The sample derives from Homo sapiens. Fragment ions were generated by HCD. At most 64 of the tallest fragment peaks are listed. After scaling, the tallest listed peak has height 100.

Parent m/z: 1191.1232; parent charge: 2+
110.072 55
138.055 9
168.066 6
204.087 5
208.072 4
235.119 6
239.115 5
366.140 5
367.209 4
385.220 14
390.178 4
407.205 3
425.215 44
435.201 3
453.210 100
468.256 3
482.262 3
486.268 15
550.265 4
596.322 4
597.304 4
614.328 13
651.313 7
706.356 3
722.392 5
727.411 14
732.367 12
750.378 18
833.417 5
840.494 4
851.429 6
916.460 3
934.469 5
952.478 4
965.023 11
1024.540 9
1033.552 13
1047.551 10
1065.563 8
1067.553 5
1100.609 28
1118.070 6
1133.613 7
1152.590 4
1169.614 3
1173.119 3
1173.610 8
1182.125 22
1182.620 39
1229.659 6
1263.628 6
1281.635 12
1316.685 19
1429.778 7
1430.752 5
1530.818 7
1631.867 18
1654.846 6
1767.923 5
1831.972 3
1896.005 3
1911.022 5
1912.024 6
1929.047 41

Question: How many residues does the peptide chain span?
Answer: 21 residues.

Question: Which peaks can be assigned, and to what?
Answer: y3 at 385.220; y4 at 486.268; y5 at 614.328; y6 at 727.411; y7 at 840.494; y9 at 1100.609; y10 at 1229.659; y11 at 1316.685; y12 at 1429.778; y13 at 1530.818; y14 at 1631.867; y16 at 1831.972; y17 at 1929.047; y17++ at 965.023; y18++ at 1033.552; y20++ at 1133.613; b4 at 453.210; b5 at 550.265; b6 at 651.313; b7 at 750.378; b8 at 851.429; b9 at 952.478; b10 at 1065.563; b11 at 1152.590; b12 at 1281.635; b15 at 1654.846; b16 at 1767.923; b17 at 1896.005; b19++ at 1067.553; b20++ at 1118.070; y3-H2O at 367.209; y4-H2O at 468.256; y5-H2O at 596.322; y5-NH3 at 597.304; y17-H2O at 1911.022; y17-NH3 at 1912.024; y18-H2O++ at 1024.540; b4-H2O at 435.201; b7-H2O at 732.367; b8-H2O at 833.417; b9-H2O at 934.469; b10-H2O at 1047.551; b12-H2O at 1263.628; a4 at 425.215; precursor-H2O++ at 1182.125; precursor-NH3++ at 1182.620; HP internal at 235.119; TH internal at 239.115; immonium H at 110.072

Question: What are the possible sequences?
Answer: N(deam)SLHPTVTTISEPYIIQTHTK, 0.99

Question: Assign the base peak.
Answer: The peak at m/z 453.210 is the ion b4, which here means the first 4 residues (NSLH), charge 1+.

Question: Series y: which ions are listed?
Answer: y3, y4, y5, y6, y7, y9, y10, y11, y12, y13, y14, y16, y17, y18 and y20.

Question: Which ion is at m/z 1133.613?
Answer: The ion y20++ gives the peak at m/z 1133.613; it corresponds to the last 20 residues (SLHPTVTTISEPYIIQTHTK), charge 2+.